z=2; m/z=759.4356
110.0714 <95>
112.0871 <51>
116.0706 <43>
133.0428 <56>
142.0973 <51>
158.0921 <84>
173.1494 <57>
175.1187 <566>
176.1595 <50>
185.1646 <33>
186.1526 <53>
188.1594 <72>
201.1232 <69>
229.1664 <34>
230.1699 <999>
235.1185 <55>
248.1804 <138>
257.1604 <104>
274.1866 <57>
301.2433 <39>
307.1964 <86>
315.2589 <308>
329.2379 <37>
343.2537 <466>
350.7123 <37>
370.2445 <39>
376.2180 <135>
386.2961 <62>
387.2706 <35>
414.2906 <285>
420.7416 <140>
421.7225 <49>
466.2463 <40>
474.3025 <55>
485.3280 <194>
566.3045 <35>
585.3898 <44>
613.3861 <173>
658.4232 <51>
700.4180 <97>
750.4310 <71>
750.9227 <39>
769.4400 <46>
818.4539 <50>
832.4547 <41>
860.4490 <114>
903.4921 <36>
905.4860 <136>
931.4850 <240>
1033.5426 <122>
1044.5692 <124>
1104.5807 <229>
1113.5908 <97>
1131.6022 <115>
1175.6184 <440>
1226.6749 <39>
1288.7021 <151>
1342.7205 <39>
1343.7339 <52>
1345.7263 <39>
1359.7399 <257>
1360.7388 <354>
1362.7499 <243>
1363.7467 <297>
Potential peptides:
* (tmt)-LAAQSC(cam)ALSLVR [confident, 99%]
Mods: a TMT 6/10/11-plex tag on the N-terminus and carbamidomethylation on C6 | Formula: C62[13C]4H117N18[15N]O19S | Calculated mass: 1516.8598 Da | Error: -2.1 ppm | Bonds covered: 11 of 11 | Source protein: ATP-dependent RNA helicase A (Dhx9, O70133) | Protein positions: 239-250 | Taxon: Mus musculus | Observed mass: 1516.857 Da | Residues whose order the peaks leave open: none
Identified fragments: whole tag 230.1699, y1 175.1187, b1 343.2537, y11 1175.6184, a1 315.2589, b2 414.2906, b7 931.4850, y10 1104.5807, b3 485.3280, b4 613.3861, y8 905.4860, b8 1044.5692, y9 1033.5426, b9 1131.6022, b6 860.4490, y2-NH3 257.1604, b9-H2O 1113.5908, b5 700.4180, y1-NH3 158.0921, parent-H2O++ 750.4310, int. LS 201.1232, a2 386.2961, y2 274.1866, Imm-C(cam) 133.0428, y4 474.3025, y6 658.4232, Imm-R-NH3 112.0871, y7 818.4539, a4 585.3898, a6 832.4547, parent-NH3++ 750.9227, y3-NH3 370.2445, b10-H2O 1226.6749, a7 903.4921, y3 387.2706

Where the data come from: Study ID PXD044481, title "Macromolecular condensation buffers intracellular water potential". Organism: Mus musculus. Experimental condition: material: primary lung fibroblasts; tmt channels: control, hypoosmotic, hyperosmotic, low temperature, high temperature (duplicates) mixed in one run. enzyme=trypsin. Acquired on Q Exactive with HCD.